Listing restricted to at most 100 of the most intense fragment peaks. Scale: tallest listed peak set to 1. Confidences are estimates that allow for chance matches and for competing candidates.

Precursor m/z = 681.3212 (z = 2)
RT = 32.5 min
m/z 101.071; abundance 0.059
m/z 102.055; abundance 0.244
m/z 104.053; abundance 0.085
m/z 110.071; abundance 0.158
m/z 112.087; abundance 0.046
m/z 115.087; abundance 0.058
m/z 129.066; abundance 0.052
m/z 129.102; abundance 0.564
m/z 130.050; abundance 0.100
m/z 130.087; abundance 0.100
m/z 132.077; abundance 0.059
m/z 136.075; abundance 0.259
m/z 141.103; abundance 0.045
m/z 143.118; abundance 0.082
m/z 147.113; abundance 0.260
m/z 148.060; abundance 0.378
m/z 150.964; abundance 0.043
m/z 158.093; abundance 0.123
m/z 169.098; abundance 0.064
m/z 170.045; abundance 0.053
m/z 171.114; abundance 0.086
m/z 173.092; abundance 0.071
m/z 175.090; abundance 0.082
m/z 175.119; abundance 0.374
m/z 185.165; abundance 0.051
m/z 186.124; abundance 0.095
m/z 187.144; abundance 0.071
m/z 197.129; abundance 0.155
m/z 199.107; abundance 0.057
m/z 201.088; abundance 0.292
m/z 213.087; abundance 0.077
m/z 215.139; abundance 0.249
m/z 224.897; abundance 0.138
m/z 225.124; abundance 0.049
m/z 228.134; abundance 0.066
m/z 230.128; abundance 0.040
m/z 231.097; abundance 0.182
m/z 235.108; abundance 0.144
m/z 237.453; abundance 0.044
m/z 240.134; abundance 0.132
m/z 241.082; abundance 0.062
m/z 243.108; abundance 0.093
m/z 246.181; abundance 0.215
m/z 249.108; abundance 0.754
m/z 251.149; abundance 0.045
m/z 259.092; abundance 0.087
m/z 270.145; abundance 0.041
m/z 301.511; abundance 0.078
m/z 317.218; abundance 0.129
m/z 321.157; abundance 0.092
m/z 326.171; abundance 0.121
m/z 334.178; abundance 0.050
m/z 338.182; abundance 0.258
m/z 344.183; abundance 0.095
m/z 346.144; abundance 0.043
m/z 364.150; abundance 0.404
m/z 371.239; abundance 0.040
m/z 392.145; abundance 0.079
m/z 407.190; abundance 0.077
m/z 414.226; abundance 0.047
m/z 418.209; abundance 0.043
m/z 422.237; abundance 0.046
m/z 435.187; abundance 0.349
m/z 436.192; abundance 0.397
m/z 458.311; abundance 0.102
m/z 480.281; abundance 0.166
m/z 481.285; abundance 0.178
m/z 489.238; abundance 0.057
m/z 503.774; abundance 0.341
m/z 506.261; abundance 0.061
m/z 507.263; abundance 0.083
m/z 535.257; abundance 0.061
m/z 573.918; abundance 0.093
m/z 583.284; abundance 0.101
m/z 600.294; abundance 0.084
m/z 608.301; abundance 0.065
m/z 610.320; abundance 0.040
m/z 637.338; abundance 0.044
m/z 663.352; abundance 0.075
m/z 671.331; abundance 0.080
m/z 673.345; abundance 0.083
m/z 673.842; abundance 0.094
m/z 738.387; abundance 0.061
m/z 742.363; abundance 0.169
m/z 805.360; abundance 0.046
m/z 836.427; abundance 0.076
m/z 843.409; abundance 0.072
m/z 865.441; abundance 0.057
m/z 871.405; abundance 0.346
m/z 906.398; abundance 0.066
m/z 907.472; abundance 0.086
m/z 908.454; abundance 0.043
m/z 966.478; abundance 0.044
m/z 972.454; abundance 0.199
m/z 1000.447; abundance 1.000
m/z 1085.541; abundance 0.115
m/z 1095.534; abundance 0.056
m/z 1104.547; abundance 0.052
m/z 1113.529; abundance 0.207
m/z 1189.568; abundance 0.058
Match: AWRGEAAEELTE (50%); or AWRGEAAEEITE (50%)
Mass alone cannot separate the I and L versions.
Assignments for the leading candidate: 148.060 -> y1 +E, 249.108 -> y2 +T, 414.226 -> b3 +AWR, 600.294 -> b5 +GE, 671.331 -> b6 +A, 742.363 -> b7 +A, 871.405 -> b8 +E, 1000.447 -> b9 +E, 1113.529 -> b10 +L, 130.050 -> y1-H2O, 231.097 -> y2-H2O, 344.183 -> y3-H2O, 230.128 -> a2, 843.409 -> a8, 972.454 -> a9, 1085.541 -> a10, 102.055 -> Imm-E, 112.087 -> Imm-R-NH3

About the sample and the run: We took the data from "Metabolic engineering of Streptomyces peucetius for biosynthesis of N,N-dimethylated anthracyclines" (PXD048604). Taxon: Streptomyces peucetius subsp. caesius. The proteins had been digested by trypsin. Mass spectrometer: Q Exactive HF. Fragmentation method: HCD.